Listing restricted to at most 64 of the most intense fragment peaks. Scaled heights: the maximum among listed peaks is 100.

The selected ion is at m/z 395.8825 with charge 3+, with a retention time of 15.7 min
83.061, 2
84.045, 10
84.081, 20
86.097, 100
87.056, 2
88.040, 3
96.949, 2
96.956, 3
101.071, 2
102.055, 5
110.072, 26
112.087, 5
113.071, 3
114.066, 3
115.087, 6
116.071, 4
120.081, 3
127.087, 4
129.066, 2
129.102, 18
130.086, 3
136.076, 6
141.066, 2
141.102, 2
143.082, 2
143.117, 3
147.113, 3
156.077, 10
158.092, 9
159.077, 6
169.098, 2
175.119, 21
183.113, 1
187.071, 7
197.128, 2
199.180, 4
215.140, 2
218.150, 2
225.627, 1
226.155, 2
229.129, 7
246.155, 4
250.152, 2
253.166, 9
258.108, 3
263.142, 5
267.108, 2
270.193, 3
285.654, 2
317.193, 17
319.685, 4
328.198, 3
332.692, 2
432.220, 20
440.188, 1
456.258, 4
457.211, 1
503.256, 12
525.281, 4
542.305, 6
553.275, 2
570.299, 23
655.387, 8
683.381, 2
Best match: IRE[Carbamidomethyl]NIADAAR - moderate, 80% or [Carbamidomethyl]-IRENIADAAR - very weak, 10%
Precursor neutral mass: 1184.626 Da
Ions assigned, assuming the first: y1 175.119, y2 246.155, y3 317.193, y4 432.220, y5 503.256, b2 270.193, b3 456.258, b4 570.299, b4++ 285.654, b5 683.381, y1-NH3 158.092, y2-NH3 229.129, b2-NH3 253.166, b2-NH3++ 127.087, b4-NH3 553.275, a4 542.305, a5 655.387, internal AA-CO 115.087, internal AA 143.082, internal AD-CO 159.077, internal AD 187.071, internal ADA 258.108, immonium L/I 86.097, immonium N 87.056, immonium D 88.040, immonium R-NH3 112.087

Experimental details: The enzyme used for digestion was trypsin. Fragmentation | HCD.